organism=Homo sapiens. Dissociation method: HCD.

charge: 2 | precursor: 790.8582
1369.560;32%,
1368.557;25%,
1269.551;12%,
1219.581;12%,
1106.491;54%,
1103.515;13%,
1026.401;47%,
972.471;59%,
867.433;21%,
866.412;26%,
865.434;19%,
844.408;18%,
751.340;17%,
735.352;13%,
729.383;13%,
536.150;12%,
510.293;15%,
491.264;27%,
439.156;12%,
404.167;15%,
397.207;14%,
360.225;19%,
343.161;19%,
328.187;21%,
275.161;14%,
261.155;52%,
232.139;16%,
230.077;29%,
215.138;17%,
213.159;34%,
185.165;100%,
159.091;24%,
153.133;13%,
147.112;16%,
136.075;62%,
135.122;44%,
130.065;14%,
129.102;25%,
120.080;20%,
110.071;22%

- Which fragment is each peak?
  {"y1-H2O": 129.102, "y1": 147.112, "a2": 185.165, "b2": 213.159, "y2": 261.155, "b3": 328.187, "internal-DNL": 343.161, "y3": 360.225, "y4": 491.264, "internal-C[+57.0215]DME": 536.150, "y6": 751.340, "y8": 1026.401, "y11": 1368.557, "y11 M+1": 1369.560}

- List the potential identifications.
  LVDNLC[+57.0215]DMEMVNK
Confidence: firm